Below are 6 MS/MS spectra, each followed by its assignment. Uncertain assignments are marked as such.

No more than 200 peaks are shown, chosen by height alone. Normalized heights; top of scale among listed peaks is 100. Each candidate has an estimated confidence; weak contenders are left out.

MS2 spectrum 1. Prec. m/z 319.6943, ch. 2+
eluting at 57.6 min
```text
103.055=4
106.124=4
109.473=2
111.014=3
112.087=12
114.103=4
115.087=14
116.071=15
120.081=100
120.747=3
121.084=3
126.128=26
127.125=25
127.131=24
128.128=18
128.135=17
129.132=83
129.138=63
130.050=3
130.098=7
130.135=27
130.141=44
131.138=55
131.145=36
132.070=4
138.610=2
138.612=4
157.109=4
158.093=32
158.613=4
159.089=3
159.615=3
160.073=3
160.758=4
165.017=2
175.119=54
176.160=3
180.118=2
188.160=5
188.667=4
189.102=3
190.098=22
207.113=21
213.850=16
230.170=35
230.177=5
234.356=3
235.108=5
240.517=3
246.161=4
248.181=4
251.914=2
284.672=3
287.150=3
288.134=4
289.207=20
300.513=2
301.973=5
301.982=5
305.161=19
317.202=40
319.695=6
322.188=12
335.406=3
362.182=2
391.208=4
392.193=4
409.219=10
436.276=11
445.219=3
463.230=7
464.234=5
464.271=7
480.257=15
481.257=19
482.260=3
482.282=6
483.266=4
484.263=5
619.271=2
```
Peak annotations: no ion series assigned
Top hit: no confident match

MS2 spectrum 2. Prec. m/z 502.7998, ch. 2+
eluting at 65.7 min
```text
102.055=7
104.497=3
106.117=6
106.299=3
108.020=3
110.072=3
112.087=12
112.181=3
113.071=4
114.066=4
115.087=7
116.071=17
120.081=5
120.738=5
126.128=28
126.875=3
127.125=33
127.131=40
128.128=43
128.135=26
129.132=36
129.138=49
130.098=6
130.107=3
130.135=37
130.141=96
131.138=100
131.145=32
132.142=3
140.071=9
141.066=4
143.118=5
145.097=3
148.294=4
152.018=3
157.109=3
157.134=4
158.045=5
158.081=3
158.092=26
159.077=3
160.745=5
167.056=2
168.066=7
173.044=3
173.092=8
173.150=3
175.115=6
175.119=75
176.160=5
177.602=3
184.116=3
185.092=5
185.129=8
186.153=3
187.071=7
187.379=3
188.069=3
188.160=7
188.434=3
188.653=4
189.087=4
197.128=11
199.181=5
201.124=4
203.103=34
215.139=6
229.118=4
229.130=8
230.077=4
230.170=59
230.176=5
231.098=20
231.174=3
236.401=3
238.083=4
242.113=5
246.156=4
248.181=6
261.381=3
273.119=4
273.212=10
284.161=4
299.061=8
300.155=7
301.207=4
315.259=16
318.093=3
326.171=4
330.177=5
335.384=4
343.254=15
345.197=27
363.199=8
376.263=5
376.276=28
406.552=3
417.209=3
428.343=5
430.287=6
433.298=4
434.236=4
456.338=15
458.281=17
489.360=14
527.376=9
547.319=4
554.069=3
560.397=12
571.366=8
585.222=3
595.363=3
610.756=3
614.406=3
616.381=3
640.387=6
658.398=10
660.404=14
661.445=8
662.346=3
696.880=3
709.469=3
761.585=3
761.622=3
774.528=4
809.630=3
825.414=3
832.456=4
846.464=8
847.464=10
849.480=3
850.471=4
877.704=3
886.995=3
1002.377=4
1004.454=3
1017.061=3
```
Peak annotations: 131.14: reporter | 130.14: reporter | 175.12: y1 | 230.17: tag ion | 129.14: reporter | 128.13: reporter | 127.13: reporter | 130.14: reporter | 129.13: reporter | 127.13: reporter | 131.15: reporter | 126.13: reporter | 345.20: b1 | 128.14: reporter | 158.09: y1-NH3 | 458.28: b2 | 660.40: y6 | 112.09: imm. R-NH3 | 658.40: b4 | 229.13: y2-NH3 | 571.37: b3 | 640.39: b4-H2O | 430.29: a2 | 330.18: y3-NH3 | 246.16: y2 | 547.32: y5 | 434.24: y4 | 417.21: y4-NH3 | 231.17: tag ion isotope | 157.11: y1-H2O | 132.14: reporter isotope
Top hit: (+229.16)-DILSTAR
Estimated confidence: 90%

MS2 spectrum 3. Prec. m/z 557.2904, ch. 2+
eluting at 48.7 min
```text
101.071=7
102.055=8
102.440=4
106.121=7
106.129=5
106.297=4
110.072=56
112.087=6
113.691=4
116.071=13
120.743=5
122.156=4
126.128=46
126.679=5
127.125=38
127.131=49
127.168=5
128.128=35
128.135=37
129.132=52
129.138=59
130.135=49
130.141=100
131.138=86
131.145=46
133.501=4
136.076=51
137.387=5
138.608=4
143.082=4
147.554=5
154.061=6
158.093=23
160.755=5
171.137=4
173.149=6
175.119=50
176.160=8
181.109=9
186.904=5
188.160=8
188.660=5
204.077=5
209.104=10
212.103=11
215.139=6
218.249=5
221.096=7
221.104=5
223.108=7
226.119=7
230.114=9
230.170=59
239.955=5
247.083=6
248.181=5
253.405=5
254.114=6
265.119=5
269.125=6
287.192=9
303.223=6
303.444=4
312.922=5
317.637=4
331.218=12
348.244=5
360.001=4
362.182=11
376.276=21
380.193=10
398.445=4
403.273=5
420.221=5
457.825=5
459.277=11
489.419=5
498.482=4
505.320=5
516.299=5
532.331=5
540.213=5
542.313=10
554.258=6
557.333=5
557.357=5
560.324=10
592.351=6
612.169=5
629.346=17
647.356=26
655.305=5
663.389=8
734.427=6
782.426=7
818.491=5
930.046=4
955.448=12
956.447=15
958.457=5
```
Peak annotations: 130.14: reporter | 131.14: reporter | 129.14: reporter | 230.17: tag ion | 129.13: reporter | 136.08: imm. Y | 175.12: y1 | 127.13: reporter | 130.14: reporter | 126.13: reporter | 131.15: reporter | 127.13: reporter | 128.14: reporter | 128.13: reporter | 647.36: b4 | 158.09: y1-NH3 | 629.35: b4-H2O | 331.22: b1 | 459.28: b2 | 542.31: b3-H2O | 560.32: b3 | 102.06: imm. E | 101.07: imm. Q | 112.09: imm. R-NH3 | 554.26: y4 | 303.22: a1 | 655.31: y5 | 532.33: a3
Top hit: (+229.16)-TQTSYER
Estimated confidence: 55%

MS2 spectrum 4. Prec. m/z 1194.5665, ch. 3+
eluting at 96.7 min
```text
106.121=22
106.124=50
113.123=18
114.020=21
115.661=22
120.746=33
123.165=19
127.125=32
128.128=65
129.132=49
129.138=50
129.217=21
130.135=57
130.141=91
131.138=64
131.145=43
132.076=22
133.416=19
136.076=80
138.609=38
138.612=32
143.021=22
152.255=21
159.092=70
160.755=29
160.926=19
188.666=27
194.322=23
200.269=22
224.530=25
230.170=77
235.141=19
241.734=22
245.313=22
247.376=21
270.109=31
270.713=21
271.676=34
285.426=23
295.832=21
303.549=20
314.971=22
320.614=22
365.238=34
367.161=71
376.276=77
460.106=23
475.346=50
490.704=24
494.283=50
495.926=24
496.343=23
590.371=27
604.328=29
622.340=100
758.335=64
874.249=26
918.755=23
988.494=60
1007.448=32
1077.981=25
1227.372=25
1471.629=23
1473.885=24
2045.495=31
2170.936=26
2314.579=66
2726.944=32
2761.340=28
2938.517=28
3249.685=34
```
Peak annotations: 622.34: b3 | 130.14: reporter | 136.08: imm. Y | 230.17: tag ion | 376.28: y1 | 367.16: internal PPGD | 159.09: imm. W | 128.13: reporter | 131.14: reporter | 988.49: b7 | 130.14: reporter | 475.35: y2 | 494.28: b2 | 129.14: reporter | 129.13: reporter | 131.15: reporter | 365.24: a1 | 127.13: reporter | 270.11: internal PGD | 604.33: b3-H2O | 590.37: y3
Top hit: (+229.16)-YTQPPGDLYDWYEDYLQDEEEIDVK(+229.16)
Estimated confidence: 90%

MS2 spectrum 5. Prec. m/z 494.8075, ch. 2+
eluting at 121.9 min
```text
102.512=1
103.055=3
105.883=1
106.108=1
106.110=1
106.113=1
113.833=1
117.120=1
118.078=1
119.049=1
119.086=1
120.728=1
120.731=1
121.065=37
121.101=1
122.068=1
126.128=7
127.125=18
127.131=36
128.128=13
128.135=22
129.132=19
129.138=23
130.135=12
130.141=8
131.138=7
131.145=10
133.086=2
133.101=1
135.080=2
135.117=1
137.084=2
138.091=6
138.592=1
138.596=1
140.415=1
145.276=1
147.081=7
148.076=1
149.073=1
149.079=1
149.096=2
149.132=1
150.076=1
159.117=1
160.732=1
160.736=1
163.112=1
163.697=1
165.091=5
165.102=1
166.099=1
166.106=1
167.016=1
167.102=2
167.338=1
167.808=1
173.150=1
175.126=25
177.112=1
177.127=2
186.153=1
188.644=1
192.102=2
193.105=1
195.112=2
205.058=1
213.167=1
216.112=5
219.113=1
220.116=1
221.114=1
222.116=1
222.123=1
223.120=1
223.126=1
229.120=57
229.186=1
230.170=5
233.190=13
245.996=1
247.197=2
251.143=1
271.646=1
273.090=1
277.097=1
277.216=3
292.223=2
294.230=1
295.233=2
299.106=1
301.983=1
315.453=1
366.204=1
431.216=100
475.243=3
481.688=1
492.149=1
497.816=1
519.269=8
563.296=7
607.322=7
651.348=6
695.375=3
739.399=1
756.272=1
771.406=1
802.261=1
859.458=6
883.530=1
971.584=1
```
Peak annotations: no ion series assigned
Top hit: unknown

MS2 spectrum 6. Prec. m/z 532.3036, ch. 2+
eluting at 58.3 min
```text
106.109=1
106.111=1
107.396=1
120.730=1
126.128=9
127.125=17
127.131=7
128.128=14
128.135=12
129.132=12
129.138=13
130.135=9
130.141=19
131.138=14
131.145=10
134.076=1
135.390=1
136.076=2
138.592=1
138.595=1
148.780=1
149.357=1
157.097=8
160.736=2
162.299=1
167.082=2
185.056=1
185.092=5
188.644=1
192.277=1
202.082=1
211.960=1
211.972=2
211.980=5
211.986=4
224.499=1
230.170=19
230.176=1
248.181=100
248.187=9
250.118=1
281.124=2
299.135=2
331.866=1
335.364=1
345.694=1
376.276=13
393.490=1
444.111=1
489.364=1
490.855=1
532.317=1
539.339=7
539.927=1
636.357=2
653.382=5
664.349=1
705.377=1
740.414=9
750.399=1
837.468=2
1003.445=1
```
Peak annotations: 230.17: tag ion | 130.14: reporter | 127.13: reporter | 128.13: reporter | 131.14: reporter | 129.14: reporter | 376.28: y1 | 128.14: reporter | 129.13: reporter | 131.15: reporter | 740.41: y4 | 126.13: reporter | 130.14: reporter | 127.13: reporter | 539.34: y2 | 653.38: y3 | 636.36: y3-NH3 | 136.08: imm. Y | 837.47: y5
Top hit: (+42.01)-ALPSNYK(+229.16)
Estimated confidence: 95%

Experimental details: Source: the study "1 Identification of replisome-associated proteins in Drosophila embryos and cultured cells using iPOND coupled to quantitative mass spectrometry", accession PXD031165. The sample was taken from Drosophila melanogaster. iPOND (isolation of proteins on nascent DNA) coupled to TMT quantitative proteomics was used to identify replication fork-associated proteins in post-MZT Drosophila embryos and cultured S2 cells. EdU pulse-labelled samples were compared with thymidine chase controls across biological replicates multiplexed in one TMT experiment per system. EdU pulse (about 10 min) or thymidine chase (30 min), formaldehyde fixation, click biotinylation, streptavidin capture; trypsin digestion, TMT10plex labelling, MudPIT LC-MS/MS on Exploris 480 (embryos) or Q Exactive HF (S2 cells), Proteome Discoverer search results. Conditions of this sample: material: whole embryos; time: 3-5 h after egg laying (post-MZT); extract: iPOND streptavidin pull-down of EdU-labelled nascent chromatin; multiplexed conditions: EdU pulse and thymidine chase replicates. The enzyme used for digestion was trypsin. The data were collected using HCD fragmentation.